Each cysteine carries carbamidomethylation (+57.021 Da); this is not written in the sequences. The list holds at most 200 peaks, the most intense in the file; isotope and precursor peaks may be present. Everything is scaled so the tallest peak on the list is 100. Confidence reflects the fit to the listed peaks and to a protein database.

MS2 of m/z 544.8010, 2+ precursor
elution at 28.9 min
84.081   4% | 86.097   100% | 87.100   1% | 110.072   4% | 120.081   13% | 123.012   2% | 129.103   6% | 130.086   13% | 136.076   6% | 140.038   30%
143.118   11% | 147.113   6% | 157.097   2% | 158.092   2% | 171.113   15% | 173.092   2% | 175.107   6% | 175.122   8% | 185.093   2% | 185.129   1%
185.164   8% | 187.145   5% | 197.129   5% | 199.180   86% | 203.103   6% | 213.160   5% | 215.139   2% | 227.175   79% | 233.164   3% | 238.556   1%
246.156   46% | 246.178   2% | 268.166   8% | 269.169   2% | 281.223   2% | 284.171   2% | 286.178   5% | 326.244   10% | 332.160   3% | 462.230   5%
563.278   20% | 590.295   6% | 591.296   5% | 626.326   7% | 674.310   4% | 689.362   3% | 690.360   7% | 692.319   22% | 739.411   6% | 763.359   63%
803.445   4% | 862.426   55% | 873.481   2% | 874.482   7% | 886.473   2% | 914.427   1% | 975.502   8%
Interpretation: LLVAETTDAR
Assignment confidence: 0.99
Explained intensity: 75%
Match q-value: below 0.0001
Measured neutral mass: 1087.587 Da
Order not fixed by the main ion series: T7-D8, A9-R10
What each peak is:
ion	m/z
y2 +AR	246.156
y4 +TD	462.230
y5 +T	563.278
y6 +E	692.319
y7 +A	763.359
y8 +V	862.426
y9 +L	975.502
b2 +LL	227.175
b3 +V	326.244
y1-17	158.092
y6-18	674.310
a2	199.180
int(VA-28)	143.118
int(VA)	171.113
int(TT-28)	175.107
int(TT-18)	185.093
int(LV-28)	185.164
int(TT)	203.103
int(LV)	213.160
L/I immonium	86.097
L/I immonium iso1	87.100

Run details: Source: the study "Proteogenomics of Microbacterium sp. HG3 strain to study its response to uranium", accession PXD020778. Source species: Microbacterium sp. Proteins were separated by SDS-PAGE, gel bands were excised and digested with trypsin, and peptides were analysed by nanoLC-MS/MS with a 180-min gradient on a Q Exactive HF. Recorded for this sample: strain: HG3. The enzyme used for digestion was trypsin. Measurements were performed with Q Exactive HF as the instrument.